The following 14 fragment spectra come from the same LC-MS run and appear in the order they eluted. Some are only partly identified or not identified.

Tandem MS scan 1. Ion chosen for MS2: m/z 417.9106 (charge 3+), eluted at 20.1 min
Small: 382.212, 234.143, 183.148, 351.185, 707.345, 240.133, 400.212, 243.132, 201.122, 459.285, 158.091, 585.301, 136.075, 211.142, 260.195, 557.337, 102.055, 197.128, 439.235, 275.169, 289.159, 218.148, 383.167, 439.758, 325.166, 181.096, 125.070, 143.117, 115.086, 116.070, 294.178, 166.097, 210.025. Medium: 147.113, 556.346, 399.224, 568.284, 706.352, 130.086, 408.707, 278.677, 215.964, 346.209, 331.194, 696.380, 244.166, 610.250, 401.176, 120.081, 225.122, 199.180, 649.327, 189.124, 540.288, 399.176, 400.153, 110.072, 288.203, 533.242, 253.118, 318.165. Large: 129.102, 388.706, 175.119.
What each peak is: y1+ +K at 147.113 | y2+ +A at 218.148 | y3+ +G at 275.169 | y4+ +A at 346.209 | y6+ +PL at 556.346 | y6++ at 278.677 | b4+ at 439.235 | b5+ +E at 568.284 | b6+ +K at 696.380 | y1-H2O+ at 129.102 | y1-NH3+ at 130.086 | y2-NH3+ at 201.122 | b7-NH3++ at 388.706 | a5+ at 540.288 | Imm-E at 102.055
Likeliest peptide: (+26)-RAQGEKPLAGAK
Est. probability: 80%

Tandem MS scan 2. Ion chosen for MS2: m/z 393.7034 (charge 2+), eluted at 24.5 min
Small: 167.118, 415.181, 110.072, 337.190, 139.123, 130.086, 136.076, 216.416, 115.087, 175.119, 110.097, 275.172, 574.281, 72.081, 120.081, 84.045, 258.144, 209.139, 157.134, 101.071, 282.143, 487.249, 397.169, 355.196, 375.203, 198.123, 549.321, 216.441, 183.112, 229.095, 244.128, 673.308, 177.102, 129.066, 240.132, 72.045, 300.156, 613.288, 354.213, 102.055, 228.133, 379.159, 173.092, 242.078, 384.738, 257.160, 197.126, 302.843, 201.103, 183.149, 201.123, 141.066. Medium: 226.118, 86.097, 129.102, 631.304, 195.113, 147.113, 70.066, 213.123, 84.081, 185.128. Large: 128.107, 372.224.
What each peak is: y1+ +K at 147.113 | y2+ +Q at 275.172 | y3+ +P at 372.224 | y4+ +D at 487.249 | y4++ at 244.128 | y5+ +S at 574.281 | y6+ +G at 631.304 | b2+ +(ac)-LG at 213.123 | b3+ +S at 300.156 | b4+ +D at 415.181 | y1-H2O+ at 129.102 | y1-NH3+ at 130.086 | y2-H2O+ at 257.160 | y2-NH3+ at 258.144 | y3-H2O+ at 354.213 | y3-NH3+ at 355.196 | y6-H2O+ at 613.288 | b2-H2O+ at 195.113 | b3-H2O+ at 282.143 | b4-H2O+ at 397.169 | a1+ at 128.107 | a2+ at 185.128 | int PQ-CO at 198.123 | int PQ at 226.118 | Imm-P at 70.066 | Imm-Q-NH3 at 84.045 | Imm-K-NH3 at 84.081 | Imm-L/I at 86.097 | Imm-Q at 101.071
Likeliest peptide: (ac)-LGSDPQK
Est. probability: 90%
Taxon: Mus musculus

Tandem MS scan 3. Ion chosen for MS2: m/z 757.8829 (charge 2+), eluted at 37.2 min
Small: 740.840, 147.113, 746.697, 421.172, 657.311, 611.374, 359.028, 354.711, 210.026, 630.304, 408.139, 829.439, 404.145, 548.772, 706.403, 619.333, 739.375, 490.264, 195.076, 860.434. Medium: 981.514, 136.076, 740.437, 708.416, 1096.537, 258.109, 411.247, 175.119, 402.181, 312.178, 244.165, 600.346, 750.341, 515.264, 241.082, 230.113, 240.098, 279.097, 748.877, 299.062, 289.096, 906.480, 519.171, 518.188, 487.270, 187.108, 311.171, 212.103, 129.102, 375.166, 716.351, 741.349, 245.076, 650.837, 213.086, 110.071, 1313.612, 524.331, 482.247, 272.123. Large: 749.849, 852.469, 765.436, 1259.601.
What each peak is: y1+ +K at 147.113 | y5+ at 716.351 | y6+ +L at 829.439 | y11++ at 650.837 | b3+ +DVG at 272.123 | y1-H2O+ at 129.102 | a2+ at 187.108 | parent-H2O++ at 748.877 | Imm-H at 110.071
Likeliest peptide: DVGAETLLH(cam)SC(cam)KK
Est. probability: 30%
Next best: DVGAETLLHSC(cam)K(cam)K (prob. 5%)

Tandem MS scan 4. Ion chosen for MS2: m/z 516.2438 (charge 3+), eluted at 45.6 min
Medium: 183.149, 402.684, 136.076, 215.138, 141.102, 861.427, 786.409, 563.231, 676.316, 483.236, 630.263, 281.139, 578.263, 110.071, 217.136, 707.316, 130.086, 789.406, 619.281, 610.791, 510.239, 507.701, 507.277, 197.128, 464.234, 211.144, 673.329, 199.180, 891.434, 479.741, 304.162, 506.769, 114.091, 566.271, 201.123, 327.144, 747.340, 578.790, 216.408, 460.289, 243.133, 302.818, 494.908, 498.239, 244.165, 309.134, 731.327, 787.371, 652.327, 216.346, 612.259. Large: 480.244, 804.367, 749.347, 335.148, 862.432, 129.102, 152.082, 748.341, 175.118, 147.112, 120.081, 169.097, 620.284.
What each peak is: y1+ +R at 175.118 | y2+ +C(cam) at 335.148 | y4+ +KD at 578.263 | y5+ +E at 707.316 | y6+ +P at 804.367 | y6++ at 402.684 | y10++ at 610.791 | b2+ +(ac)-HF at 327.144 | b4+ +VG at 483.236 | b5+ +M(ox) at 630.263 | y10-CH4SO++ at 578.790 | b2-H2O+ at 309.134 | b5-CH4SO+ at 566.271 | b5-H2O+ at 612.259 | a1+ at 152.082 | parent-CH4SO+++ at 494.908 | parent-H2O+++ at 510.239 | int FVG at 304.162 | Imm-H at 110.071 | Imm-F at 120.081
Likeliest peptide: (ac)-HFVGM(ox)LPEKDC(cam)R
Est. probability: 85%
Taxon: Mus musculus

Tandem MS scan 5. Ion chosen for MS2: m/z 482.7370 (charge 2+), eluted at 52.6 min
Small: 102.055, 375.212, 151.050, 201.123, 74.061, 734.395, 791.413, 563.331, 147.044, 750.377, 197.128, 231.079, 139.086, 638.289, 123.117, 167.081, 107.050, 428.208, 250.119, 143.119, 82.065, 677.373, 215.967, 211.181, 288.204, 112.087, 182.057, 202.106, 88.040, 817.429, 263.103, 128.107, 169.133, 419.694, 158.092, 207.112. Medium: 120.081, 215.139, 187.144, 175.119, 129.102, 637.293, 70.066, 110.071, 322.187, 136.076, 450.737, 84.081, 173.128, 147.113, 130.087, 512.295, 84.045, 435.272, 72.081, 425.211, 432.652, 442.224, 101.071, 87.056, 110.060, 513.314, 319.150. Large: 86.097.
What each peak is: y1+ +R at 175.119 | y2+ +F at 322.187 | y3+ +L at 435.272 | y4+ +Q at 563.331 | y5+ +N at 677.373 | y6+ +G at 734.395 | y7+ +G at 791.413 | b2+ +(+26)-M(ox)G at 231.079 | y1-NH3+ at 158.092 | b2-CH4SO+ at 167.081 | parent-CH4SO++ at 450.737 | Imm-Q-NH3 at 84.045 | Imm-L/I at 86.097 | Imm-N at 87.056 | Imm-Q at 101.071 | Imm-R-NH3 at 112.087 | Imm-F at 120.081
Likeliest peptide: (+26)-M(ox)GGNQLFR
Est. probability: 85%
Taxon: Mus musculus

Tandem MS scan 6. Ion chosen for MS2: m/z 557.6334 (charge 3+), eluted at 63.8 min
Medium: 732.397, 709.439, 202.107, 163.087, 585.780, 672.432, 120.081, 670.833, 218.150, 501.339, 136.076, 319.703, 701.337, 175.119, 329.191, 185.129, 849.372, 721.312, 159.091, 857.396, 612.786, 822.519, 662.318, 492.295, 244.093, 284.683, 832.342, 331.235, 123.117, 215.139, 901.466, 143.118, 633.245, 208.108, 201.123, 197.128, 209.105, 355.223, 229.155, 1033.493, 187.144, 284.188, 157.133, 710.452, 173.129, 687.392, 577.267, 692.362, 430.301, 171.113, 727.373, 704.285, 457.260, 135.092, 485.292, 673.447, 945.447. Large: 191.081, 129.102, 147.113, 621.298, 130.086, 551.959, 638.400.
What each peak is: no assignments
Likeliest peptide: no peptide assigned

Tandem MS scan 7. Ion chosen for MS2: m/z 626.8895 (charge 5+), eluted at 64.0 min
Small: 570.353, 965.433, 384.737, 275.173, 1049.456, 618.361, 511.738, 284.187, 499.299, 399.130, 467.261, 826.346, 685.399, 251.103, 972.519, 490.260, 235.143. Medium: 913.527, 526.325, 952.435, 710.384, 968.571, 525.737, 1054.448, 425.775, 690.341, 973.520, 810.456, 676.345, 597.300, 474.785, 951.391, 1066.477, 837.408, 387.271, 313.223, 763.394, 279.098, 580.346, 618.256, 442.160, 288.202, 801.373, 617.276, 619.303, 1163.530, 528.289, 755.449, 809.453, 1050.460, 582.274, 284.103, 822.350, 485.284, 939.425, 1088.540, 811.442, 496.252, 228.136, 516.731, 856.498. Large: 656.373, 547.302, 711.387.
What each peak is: no assignments
Likeliest peptide: none found

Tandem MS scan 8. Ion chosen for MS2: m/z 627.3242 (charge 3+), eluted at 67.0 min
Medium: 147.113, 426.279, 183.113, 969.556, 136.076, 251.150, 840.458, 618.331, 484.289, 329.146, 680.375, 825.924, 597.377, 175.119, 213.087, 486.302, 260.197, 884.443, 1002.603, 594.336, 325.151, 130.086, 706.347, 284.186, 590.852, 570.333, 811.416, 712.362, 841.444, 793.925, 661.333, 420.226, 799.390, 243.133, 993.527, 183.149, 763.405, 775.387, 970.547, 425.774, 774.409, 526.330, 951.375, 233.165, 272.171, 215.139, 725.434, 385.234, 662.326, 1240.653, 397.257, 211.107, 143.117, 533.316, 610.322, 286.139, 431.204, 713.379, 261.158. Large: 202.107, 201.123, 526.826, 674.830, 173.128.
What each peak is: y1+ +K at 147.113 | y2+ +L at 260.197 | y3+ +C(cam) at 420.226 | y4+ +L at 533.316 | y5+ +F at 680.375 | y11++ at 712.362 | y13++ +NL at 825.924 | y1-NH3+ at 130.086 | y3-NH3++ at 202.107 | y13-CH4SO++ at 793.925 | b2-H2O+ at 211.107 | b3-H2O+ at 325.151 | b5-H2O+ at 594.336 | a2+ at 201.123
Likeliest peptide: EVNLRPQM(ox)SQFLC(cam)LK via the M+1 peak
Est. probability: 98%
Taxon: Mus musculus

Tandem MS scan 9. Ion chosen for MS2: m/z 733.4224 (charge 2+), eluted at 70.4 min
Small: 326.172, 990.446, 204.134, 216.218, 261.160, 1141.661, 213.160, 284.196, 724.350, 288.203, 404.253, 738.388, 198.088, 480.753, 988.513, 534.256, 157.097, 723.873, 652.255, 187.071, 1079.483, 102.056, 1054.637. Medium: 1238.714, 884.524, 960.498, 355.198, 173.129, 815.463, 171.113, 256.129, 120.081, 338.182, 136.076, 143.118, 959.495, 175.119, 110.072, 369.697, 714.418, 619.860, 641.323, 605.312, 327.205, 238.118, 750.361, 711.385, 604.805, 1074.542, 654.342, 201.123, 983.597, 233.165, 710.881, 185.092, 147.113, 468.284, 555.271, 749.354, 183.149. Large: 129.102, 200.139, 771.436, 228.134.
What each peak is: y1+ +K at 147.113 | y2+ +G at 204.134 | y4+ +SI at 404.253 | y7+ +PNV at 714.418 | y8+ +G at 771.436 | y9+ +L at 884.524 | y10+ +V at 983.597 | y11+ +A at 1054.637 | y12+ +S at 1141.661 | y13+ +P at 1238.714 | y13++ at 619.860 | b1+ +(cam)-V at 157.097 | b2+ +A at 228.134 | a1+ at 129.102 | a2+ at 200.139 | int APS-H2O at 238.118 | int APS at 256.129 | int AVL at 284.196 | int PSAV at 355.198 | int PSAVL at 468.284
Likeliest peptide: (cam)-VAPSAVLGPNVSIGK
Est. probability: 85%
Taxon: Mus musculus

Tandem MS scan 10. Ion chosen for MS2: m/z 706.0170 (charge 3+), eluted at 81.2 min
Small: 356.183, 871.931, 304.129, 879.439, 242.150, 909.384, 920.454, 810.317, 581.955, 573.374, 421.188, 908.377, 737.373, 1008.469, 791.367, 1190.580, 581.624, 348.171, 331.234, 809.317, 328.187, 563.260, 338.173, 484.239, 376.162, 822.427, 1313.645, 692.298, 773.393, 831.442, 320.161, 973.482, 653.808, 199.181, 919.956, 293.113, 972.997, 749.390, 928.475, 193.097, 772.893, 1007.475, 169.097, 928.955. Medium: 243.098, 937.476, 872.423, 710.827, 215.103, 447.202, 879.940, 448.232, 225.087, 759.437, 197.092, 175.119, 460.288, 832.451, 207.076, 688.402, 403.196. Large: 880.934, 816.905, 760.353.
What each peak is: y1+ +R at 175.119 | y3+ +LC(cam) at 448.232 | y4+ +D at 563.260 | y5+ +E at 692.298 | y6+ +V at 791.367 | y10++ at 653.808 | y11++ +N at 710.827 | y12++ +V at 760.353 | y13++ +L at 816.905 | y14++ +Q at 880.934 | y15++ +I at 937.476 | y16++ +A at 972.997 | b2+ +(ac)-EA at 243.098 | b3+ +I at 356.183 | b4+ +Q at 484.239 | y14-H2O++ at 871.931 | y14-NH3++ at 872.423 | y15-H2O++ at 928.475 | y15-NH3++ at 928.955 | b2-H2O+ at 225.087 | b3-H2O+ at 338.173 | a2+ at 215.103 | a3+ at 328.187 | int IQ at 242.150
Likeliest peptide: (ac)-EAIQLVNTREEVEDLC(cam)R
Est. probability: 85%
Taxon: Mus musculus

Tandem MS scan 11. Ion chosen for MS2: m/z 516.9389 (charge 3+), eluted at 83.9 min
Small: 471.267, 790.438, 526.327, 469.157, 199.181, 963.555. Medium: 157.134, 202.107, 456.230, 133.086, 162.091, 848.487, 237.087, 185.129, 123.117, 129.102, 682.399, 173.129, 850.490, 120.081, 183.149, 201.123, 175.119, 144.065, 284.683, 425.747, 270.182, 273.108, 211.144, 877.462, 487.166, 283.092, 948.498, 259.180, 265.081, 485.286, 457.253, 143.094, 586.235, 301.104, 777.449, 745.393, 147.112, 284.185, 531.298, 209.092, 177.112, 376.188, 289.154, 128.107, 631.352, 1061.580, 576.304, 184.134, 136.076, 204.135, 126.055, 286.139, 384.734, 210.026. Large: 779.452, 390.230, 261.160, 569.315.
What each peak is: y1+ +R at 175.119 | y4+ +SHG at 456.230 | y5+ +L at 569.315 | y6+ +L at 682.399 | y7+ +P at 779.452 | y7++ at 390.230 | y8+ +A at 850.490 | y8++ at 425.747 | b2+ +(ac)-EE at 301.104 | b4+ +EG at 487.166 | b5+ +V at 586.235 | b2-H2O+ at 283.092 | b4-H2O+ at 469.157 | a1+ at 144.065 | a2+ at 273.108 | int GVL at 270.182 | int EGV at 286.139
Likeliest peptide: (ac)-EEEGVLAPLLSHGR
Est. probability: 90%
Taxon: Mus musculus

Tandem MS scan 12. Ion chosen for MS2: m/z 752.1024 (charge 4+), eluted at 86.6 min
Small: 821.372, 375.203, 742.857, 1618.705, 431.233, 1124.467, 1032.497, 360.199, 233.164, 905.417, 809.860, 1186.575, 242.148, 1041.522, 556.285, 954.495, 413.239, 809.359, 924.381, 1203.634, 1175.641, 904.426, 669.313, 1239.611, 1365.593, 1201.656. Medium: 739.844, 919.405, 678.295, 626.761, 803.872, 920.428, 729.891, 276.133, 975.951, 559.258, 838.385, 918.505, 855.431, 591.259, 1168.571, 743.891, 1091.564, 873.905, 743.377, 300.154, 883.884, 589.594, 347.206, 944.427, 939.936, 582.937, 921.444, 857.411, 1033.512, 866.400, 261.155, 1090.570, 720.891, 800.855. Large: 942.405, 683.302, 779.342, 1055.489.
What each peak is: y3+ +GQR at 360.199 | y4+ +A at 431.233 | y5+ +C(cam) at 591.259 | y6+ +S at 678.295 | y7+ +T at 779.342 | y8+ +Y at 942.405 | y9+ +L at 1055.489 | y10+ +L at 1168.571 | y11+ +A at 1239.611 | b11++ at 626.761 | b12+ +L at 1365.593 | b12++ at 683.302 | b13++ +L at 739.844 | b14++ +Q at 803.872 | b15++ +C(cam) at 883.884 | b15+++ at 589.594 | b16++ +A at 919.405 | b17++ +L at 975.951 | b18++ +L at 1032.497 | b25+++ at 944.427 | int LQ at 242.148
Likeliest peptide: HDDRLNEEN(deam)GALLQC(cam)ALLYTSC(cam)AGQR
Est. probability: 85%
Next best: HDDRLN(deam)EENGALLQC(cam)ALLYTSC(cam)AGQR (prob. 10%)
Taxon: Mus musculus

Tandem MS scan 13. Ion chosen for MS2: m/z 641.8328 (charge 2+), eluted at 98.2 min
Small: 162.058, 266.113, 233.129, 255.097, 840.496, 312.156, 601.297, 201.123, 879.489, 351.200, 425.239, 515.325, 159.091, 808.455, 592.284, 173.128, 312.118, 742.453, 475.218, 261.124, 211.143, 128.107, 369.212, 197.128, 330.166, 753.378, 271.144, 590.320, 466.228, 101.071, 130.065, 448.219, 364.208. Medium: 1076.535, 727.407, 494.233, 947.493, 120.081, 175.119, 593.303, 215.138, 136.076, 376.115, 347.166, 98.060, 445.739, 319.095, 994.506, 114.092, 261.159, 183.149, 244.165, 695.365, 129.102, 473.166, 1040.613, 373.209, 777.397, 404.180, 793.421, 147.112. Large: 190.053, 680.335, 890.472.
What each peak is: y1+ +K at 147.112 | y5+ at 695.365 | y6+ +I at 808.455 | y7+ +A at 879.489 | y8+ +D at 994.506 | b3+ +(ac)-VFD at 404.180 | b4+ +A at 475.218 | y1-H2O+ at 129.102 | b2-H2O+ at 271.144 | a1+ at 114.092 | a2+ at 261.159 | Imm-F at 120.081
Likeliest peptide: (ac)-VFDAIMNFRK
Est. probability: 40%

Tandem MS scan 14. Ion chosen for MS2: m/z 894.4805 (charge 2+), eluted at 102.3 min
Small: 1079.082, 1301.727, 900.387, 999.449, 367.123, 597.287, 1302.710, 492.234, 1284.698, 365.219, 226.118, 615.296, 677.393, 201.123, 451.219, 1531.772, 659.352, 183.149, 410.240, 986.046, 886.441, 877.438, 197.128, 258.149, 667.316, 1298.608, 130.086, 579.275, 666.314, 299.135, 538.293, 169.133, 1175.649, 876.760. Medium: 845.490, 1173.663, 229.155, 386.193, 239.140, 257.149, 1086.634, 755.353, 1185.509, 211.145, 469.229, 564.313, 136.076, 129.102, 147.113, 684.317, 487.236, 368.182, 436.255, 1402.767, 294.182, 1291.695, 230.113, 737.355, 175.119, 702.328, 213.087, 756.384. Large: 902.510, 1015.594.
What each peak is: y1+ +K at 147.113 | y2+ +F at 294.182 | y3+ +A at 365.219 | y4+ +A at 436.255 | y5+ +Q at 564.313 | y6+ +L at 677.393 | y8+ +PA at 845.490 | y9+ +G at 902.510 | y10+ +L at 1015.594 | y11+ +A at 1086.634 | y12+ +S at 1173.663 | y13+ +Q at 1301.727 | y14+ +T at 1402.767 | b2+ +(ac)-TL at 257.149 | b3+ +E at 386.193 | b4+ +T at 487.236 | b5+ +Q at 615.296 | b6+ +S at 702.328 | y1-H2O+ at 129.102 | y1-NH3+ at 130.086 | y13-NH3+ at 1284.698 | b2-H2O+ at 239.140 | b3-H2O+ at 368.182 | b4-H2O+ at 469.229 | b5-H2O+ at 597.287 | b6-H2O+ at 684.317 | b7-H2O+ at 755.353 | a2+ at 229.155 | int GPA at 226.118 | int TQ at 230.113 | int PALQ at 410.240
Likeliest peptide: (ac)-TLETQSALGPALQAAFK
Est. probability: 70%

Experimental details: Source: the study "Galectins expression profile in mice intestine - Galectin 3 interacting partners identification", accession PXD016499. organism=Mus musculus. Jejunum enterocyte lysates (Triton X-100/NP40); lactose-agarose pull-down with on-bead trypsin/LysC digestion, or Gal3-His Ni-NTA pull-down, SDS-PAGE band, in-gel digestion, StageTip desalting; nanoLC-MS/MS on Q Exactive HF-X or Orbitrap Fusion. Sample conditions: strain: C57BL/6; material: jejunum enterocytes. The protein sample was treated with trypsin for digestion. Which fragmentation method? HCD.